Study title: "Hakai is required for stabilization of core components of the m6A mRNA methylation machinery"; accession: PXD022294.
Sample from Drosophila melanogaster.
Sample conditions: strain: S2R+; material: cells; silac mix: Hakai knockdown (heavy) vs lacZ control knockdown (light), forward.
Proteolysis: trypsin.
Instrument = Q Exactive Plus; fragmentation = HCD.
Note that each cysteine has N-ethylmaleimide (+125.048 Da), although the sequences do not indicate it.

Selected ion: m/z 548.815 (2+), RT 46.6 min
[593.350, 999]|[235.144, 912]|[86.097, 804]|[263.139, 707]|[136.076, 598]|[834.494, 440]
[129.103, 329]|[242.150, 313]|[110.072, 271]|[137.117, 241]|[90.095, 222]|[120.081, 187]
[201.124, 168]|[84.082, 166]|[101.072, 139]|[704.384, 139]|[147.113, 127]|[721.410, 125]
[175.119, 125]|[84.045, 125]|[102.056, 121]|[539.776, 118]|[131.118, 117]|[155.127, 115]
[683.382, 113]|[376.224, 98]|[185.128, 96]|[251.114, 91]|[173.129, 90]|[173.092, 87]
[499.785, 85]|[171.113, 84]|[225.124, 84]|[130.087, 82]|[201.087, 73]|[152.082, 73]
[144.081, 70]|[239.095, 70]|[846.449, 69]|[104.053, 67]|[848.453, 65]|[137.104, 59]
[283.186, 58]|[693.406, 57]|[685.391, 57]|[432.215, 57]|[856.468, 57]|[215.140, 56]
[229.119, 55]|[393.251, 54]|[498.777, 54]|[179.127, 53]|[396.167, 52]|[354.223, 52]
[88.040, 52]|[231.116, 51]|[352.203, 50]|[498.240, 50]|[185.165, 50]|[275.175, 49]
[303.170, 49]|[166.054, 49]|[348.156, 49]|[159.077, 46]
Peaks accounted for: y1 +K[Label:13C(6)15N(2)] at 155.127, y3 +GA at 283.186, y4 +A at 354.223, y7 +PAA at 593.350, y8 +Q at 721.410, y9 +L at 834.494, b2 +YV at 263.139, b3 +L at 376.224, y1-H2O at 137.117, y8-NH3 at 704.384, a2 at 235.144, int(LQ) at 242.150, Imm-Q-NH3 at 84.045, Imm-L/I at 86.097, Imm-Q at 101.072, Imm-Y at 136.076
Ranking:
* YVLQPAAAGAK[Label:13C(6)15N(2)] - 99%
Modifications: a heavy SILAC label on K11
Formula: C44[13C]6H81N11[15N]2O14
Intensity explained: 57%
Bond coverage: 6 of 10
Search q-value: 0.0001
Protein match: ATPase family AAA domain-containing protein 3A homolog (bor, Q9VEX6)
Residues whose order the peaks leave open: Y1-V2, P5-A7, G9-A10